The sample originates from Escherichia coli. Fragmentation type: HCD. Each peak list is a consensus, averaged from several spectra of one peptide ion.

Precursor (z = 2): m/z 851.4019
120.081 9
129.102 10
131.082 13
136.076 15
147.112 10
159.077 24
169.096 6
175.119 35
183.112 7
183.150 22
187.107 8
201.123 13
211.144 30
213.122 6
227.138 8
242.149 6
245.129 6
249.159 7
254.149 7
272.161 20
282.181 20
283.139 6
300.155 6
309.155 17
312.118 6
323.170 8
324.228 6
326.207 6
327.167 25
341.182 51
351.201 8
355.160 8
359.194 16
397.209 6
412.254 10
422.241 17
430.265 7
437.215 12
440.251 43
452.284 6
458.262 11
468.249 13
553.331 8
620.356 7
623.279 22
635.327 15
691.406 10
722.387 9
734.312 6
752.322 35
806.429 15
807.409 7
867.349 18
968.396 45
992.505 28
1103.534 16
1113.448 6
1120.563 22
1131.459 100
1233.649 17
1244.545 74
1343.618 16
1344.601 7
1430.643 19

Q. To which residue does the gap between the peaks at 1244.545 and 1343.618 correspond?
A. Gap: 99.073 | Match: valine (V) | Residue mass: 99.068

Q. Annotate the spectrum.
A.
F immonium 120.081
a2+ 131.082
Y immonium 136.076
b2+ 159.077
int. SV-H2O 169.096
y1+ 175.119
int. LS-H2O 183.112
int. SV 187.107
int. LS 201.123
b3-H2O+ 254.149
b3+ 272.161
b4-H2O+ 341.182
b4+ 359.194
a5+ 430.265
y3+ 437.215
b5-H2O+ 440.251
b5+ 458.262
b6-H2O+ 553.331
y5+ 623.279
y6-H2O+ 734.312
y6+ 752.322
y7+ 867.349
y8+ 968.396
y9-H2O+ 1113.448
y9+ 1131.459
y10+ 1244.545
y11+ 1343.618
y11+ isotope 1344.601
y12+ 1430.643

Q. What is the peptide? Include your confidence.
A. SALSVIYTDEGEFDR (0.99)